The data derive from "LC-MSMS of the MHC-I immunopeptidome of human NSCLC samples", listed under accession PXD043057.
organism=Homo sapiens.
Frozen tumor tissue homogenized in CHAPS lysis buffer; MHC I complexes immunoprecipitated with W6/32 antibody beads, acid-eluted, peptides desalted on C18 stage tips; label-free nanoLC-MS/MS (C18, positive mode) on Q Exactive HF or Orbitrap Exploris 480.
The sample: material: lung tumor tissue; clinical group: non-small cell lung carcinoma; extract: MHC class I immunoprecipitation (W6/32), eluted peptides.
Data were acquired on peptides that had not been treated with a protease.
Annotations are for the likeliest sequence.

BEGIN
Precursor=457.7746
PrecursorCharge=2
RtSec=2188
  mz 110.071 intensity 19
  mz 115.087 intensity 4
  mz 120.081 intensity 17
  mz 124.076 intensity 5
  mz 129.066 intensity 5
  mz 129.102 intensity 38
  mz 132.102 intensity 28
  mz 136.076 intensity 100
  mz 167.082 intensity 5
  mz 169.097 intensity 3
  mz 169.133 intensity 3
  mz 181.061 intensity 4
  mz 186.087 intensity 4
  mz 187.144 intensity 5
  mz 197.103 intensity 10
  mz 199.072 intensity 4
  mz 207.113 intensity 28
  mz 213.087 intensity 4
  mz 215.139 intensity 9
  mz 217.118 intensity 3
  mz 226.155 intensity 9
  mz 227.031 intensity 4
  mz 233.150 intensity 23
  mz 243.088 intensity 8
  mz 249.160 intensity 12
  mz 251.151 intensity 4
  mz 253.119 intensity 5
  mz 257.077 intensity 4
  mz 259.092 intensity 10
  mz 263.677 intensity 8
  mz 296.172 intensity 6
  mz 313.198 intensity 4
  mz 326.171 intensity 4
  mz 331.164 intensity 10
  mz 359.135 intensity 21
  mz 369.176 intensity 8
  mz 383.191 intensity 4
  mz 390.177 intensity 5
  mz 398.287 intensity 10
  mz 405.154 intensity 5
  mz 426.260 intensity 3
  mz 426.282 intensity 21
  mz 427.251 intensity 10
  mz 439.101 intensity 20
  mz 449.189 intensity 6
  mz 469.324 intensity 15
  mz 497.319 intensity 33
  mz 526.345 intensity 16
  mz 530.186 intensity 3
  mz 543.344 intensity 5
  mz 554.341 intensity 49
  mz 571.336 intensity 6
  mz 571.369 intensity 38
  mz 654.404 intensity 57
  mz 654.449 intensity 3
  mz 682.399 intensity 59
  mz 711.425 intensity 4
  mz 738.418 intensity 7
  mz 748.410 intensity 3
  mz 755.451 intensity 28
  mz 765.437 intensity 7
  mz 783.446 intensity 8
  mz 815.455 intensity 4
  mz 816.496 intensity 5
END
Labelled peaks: 682.399 -> b7, 654.404 -> a7, 554.341 -> b6, 497.319 -> b5, 755.451 -> a8, 132.102 -> y1, 233.150 -> y2, 426.282 -> b4, 526.345 -> a6, 469.324 -> a5, 249.160 -> b5++, 398.287 -> a4, 197.103 -> b2-NH3, 215.139 -> y2-H2O, 783.446 -> b8, 765.437 -> b8-H2O, 296.172 -> b3-NH3, 313.198 -> b3
Best hit: GRVLAGQTL
Probability: 0.99
Calculated monoisotopic mass: 913.5345 Da | Mass error: +0.1 ppm | Cleavages seen: 6 of 8 | Protein match: RNA-binding protein Raly (RALY, Q9UKM9) | Neutral mass: 913.535 Da | Order not shown by the fragments: G1-V3